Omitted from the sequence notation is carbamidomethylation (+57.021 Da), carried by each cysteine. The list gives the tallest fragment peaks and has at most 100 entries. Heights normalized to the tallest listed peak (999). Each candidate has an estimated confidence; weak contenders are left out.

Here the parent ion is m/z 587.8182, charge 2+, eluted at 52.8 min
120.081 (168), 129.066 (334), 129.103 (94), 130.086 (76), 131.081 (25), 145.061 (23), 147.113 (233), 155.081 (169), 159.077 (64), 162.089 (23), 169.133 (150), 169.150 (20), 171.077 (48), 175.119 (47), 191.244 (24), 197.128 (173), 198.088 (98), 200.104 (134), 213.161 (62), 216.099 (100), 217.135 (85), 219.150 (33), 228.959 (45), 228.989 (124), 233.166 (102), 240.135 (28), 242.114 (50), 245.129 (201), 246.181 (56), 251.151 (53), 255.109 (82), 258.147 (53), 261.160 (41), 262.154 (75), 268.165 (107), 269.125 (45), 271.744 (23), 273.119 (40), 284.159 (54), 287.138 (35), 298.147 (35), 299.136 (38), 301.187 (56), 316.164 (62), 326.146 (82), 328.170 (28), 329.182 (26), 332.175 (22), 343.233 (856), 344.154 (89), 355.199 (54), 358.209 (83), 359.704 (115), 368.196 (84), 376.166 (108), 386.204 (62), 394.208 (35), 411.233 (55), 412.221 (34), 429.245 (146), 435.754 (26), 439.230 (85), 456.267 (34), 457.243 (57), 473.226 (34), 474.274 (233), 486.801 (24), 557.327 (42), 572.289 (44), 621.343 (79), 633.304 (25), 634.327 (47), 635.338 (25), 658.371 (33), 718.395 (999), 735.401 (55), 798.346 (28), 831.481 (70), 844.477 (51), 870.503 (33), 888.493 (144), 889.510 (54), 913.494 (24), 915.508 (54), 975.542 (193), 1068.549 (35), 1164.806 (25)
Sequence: AGASGLPFMPVK (0.99)
PTMs: none
Precursor mass error: +0.2 ppm
Matched intensity: 73%
Bonds covered: 10 of 11
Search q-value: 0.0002
Explained peaks:
147.11,y1 +K
246.18,y2 +V
343.23,y3 +P
474.27,y4 +M
621.34,y5 +F
718.40,y6 +P
359.70,y6^2
831.48,y7 +L
888.49,y8 +G
975.54,y9 +S
129.07,b2 +AG
200.10,b3 +A
287.14,b4 +S
344.15,b5 +G
457.24,b6 +L
129.10,y1-H2O
130.09,y1-NH3
456.27,y4-H2O
269.13,b4-H2O
326.15,b5-H2O
439.23,b6-H2O
316.16,a5
429.25,a6
131.08,int. AS-CO
145.06,int. SG
159.08,int. AS
169.13,int. PV-CO
197.13,int. PV
198.09,int. GAS-H2O
216.10,int. GAS
217.14,int. PF-CO
240.14,int. SGL-H2O
245.13,int. PF
258.15,int. SGL
268.17,int. GLP
273.12,int. GASG
328.17,int. MPV
329.18,int. ASGL
355.20,int. SGLP
376.17,int. PFM
572.29,int. PFMPV
120.08,immonium F

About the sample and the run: Sample conditions: organism: Metallosphaera javensis; material: whole cells; treatment: none (host monoculture). Digest: trypsin. Instrument used: Orbitrap Exploris 480. Fragmentation used: HCD.